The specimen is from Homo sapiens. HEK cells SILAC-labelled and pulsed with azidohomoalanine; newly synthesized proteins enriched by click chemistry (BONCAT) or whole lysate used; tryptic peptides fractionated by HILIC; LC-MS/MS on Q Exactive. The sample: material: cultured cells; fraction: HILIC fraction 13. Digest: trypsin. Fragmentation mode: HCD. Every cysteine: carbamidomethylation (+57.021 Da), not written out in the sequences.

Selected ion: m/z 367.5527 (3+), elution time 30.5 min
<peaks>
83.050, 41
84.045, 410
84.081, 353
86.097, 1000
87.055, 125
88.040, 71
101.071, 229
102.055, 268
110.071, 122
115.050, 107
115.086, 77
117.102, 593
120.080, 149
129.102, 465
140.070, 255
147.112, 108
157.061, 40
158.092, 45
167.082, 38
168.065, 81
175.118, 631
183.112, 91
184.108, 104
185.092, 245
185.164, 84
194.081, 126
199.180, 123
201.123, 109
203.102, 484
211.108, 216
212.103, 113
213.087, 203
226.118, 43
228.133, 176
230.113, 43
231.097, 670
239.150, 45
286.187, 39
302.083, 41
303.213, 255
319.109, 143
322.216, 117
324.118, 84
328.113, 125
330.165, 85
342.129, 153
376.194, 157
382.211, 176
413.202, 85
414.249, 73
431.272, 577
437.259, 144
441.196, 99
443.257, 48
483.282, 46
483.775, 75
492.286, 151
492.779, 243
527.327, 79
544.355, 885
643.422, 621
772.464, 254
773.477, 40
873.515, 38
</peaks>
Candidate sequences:
1. VQTEVLQKR - 0.99
Elemental formula: C47H85N15O15
Calculated monoisotopic mass: 1099.6350 Da
Mass error: +1.2 ppm
Explained intensity: 66%
Bonds covered: 7 of 8
Ion assignments:
  84.045 E-H2O immonium
  84.081 K-NH3 immonium
  86.097 L/I immonium
  101.071 Q immonium
  102.055 E immonium
  158.092 y1-NH3+
  175.118 y1+
  203.102 internal TE-CO
  211.108 b2-NH3+
  212.103 internal QT-H2O
  213.087 internal TE-H2O
  228.133 b2+
  230.113 internal QT
  231.097 internal TE
  286.187 y2-NH3+
  303.213 y2+
  322.216 y5++
  330.165 internal TEV
  414.249 y3-NH3+
  431.272 y3+
  437.259 y7++
  441.196 b4-NH3+
  492.286 y8-H2O++
  492.779 y8-NH3++
  527.327 y4-NH3+
  544.355 y4+
  643.422 y5+
  772.464 y6+
  873.515 y7+